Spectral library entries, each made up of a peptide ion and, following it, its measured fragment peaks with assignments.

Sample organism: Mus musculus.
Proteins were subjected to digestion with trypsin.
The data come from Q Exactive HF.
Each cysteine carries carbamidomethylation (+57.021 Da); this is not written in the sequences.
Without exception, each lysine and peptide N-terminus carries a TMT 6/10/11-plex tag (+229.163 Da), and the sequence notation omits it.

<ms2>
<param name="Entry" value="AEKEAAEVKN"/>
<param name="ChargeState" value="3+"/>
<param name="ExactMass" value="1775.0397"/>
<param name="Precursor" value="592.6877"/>
<mz_array>136.076 152.057 155.118 157.133 158.092 159.133 173.150 175.119 175.156 176.160 186.153 188.160 230.170 257.170 273.212 285.009 301.207 305.697 333.189 355.069 358.228 361.210 376.275 386.259 402.255 418.996 430.250 444.781 458.777 480.299 490.318 494.296 513.335 523.343 529.317 529.815 539.337 560.345 561.326 571.294 587.011 589.386 594.336 643.872 662.373 687.388 701.405 707.918 709.804 718.429 738.424 743.936 752.942 758.424 789.469 800.952 809.462 809.964 1027.583 1030.541 1130.613 1159.672 1187.669 1444.765</mz_array>
<intensity_array>923 222 232 180 207 460 199 799 484 853 241 1048 10000 591 481 1275 658 179 184 680 187 546 2358 230 465 191 783 716 846 242 662 226 194 279 190 694 172 189 250 194 732 204 1602 221 205 179 209 243 228 210 184 243 212 514 221 632 443 864 603 459 178 197 231 191</intensity_array>
<label>"" "" "" "" "" "" "" "" "" "" "" "" "cleaved tag" "" "a_1" "" "b_1" "" "" "" "" "" "" "" "a_2" "" "b_2" "" "b_4^2" "" "y_2" "b_5^2" "" "" "" "b_6^2" "" "" "" "" "parent-NH3^3" "y_3" "b_7^2" "b_8^2" "" "int(EKEA)" "y_4-NH3" "" "" "y_4" "y_9^2" "" "" "" "y_5" "" "" "" "" "" "" "a_7" "b_7" ""</label>
</ms2>
Estimated probability: 0.99

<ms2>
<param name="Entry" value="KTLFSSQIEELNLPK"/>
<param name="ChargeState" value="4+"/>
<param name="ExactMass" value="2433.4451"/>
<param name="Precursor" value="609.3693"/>
<mz_array>120.081 136.076 137.760 175.119 197.129 215.139 216.098 228.134 229.167 230.170 237.168 241.082 243.134 259.093 304.027 343.254 344.741 369.703 376.276 387.286 401.283 433.297 435.224 460.821 472.325 473.329 474.817 489.359 509.329 518.333 535.307 547.854 552.344 552.844 561.358 561.849 570.364 602.444 611.376 611.882 616.874 625.379 625.879 657.414 658.361 659.909 668.424 682.421 689.385 701.514 709.503 733.447 745.444 746.942 801.561 811.466 868.004 905.475 935.436 948.628 963.429 968.491 1250.751 2119.281</mz_array>
<intensity_array>1217 244 185 271 652 272 199 626 175 3826 1011 283 217 262 487 239 252 600 3875 274 1075 181 193 249 564 10000 755 934 549 1093 300 707 206 1179 284 1345 1458 685 179 2825 2502 177 6997 545 197 203 214 1857 200 188 510 228 181 1433 285 886 245 574 211 183 242 174 520 181</intensity_array>
<label>"F immonium" "" "" "" "int(TL-H2O)" "int(TL)" "int(SQ)" "int(LN)" "" "cleaved tag" "y_2^2" "int(EE-H2O)" "int(IE)" "int(EE)" "" "" "b_2^2" "" "y_1" "" "b_3^2" "" "int(LFSS)" "" "" "y_2" "b_4^2" "" "b_5-H2O^2" "b_5^2" "" "" "" "b_6-H2O^2" "" "b_6^2" "" "" "" "" "b_7-H2O^2" "" "b_7^2" "" "" "" "" "b_8^2" "" "" "" "" "" "b_9^2" "b_3" "b_10^2" "b_11^2" "" "" "b_4" "" "" "b_7" ""</label>
</ms2>
Estimated probability: 0.99